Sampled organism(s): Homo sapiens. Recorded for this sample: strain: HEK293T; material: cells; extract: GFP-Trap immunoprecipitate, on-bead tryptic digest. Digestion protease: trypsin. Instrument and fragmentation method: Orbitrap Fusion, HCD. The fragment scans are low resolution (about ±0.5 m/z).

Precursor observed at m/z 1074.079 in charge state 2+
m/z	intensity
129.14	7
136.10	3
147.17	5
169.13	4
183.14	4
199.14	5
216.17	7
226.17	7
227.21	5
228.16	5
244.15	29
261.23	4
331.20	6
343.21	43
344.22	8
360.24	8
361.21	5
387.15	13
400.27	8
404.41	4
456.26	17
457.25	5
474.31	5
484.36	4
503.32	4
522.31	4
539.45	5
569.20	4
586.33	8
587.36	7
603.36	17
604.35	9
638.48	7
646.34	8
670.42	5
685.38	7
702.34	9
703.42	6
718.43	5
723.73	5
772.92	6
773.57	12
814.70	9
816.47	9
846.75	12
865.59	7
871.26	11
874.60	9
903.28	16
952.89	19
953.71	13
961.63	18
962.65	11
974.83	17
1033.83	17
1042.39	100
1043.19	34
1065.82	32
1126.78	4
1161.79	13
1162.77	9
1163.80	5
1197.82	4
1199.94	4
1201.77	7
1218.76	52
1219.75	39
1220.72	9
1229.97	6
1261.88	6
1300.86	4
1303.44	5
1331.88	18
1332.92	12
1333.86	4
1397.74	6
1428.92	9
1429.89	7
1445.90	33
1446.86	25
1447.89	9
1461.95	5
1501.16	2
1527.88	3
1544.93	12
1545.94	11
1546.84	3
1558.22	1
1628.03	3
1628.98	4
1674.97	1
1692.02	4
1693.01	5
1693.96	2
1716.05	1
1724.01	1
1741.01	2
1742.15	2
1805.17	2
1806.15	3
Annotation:
  147.17 y(1)+
  404.41 y(4)+
  503.32 y(5)+
  773.57 y(8)+
  874.60 y(9)+
  961.63 y(10)+
  1161.79 y(12)+
  1218.76 y(13)+
  1331.88 y(14)+
  1445.90 y(15)+
  1544.93 y(16)+
  772.92 y(16)++
  1692.02 y(17)+
  846.75 y(17)++
  903.28 y(18)++
  952.89 y(19)++
  244.15 b(2)+
  343.21 b(3)+
  456.26 b(4)+
  603.36 b(5)+
  702.34 b(6)+
  816.47 b(7)+
  129.14 y(1)-H2O+
  1201.77 y(13)-NH3+
  1428.92 y(15)-NH3+
  1527.88 y(16)-NH3+
  1674.97 y(17)-NH3+
  226.17 b(2)-H2O+
  586.33 b(5)-NH3+
  685.38 b(6)-NH3+
  1628.03 b(16)-NH3+
  216.17 a(2)+
  457.25 b(4)+ 13C
  604.35 b(5)+ 13C
  962.65 y(10)+ 13C
  1162.77 y(12)+ 13C
  1219.75 y(13)+ 13C
  1332.92 y(14)+ 13C
  1429.89 y(15)-NH3+ 13C
  1446.86 y(15)+ 13C
  1545.94 y(16)+ 13C
Proposed peptides:
1. NEVLM(+15.99)VNIGSLSTGGRVSAVK, probability 99%
Modified residues: oxidation on M5 | Chemical formula: C90H159N27O31S | Theoretical neutral mass: 2146.1416 Da | Measured neutral mass: 2146.143 Da | Stretches of unproven order: N1-E2, S10-L11, G14-R16, S18-V20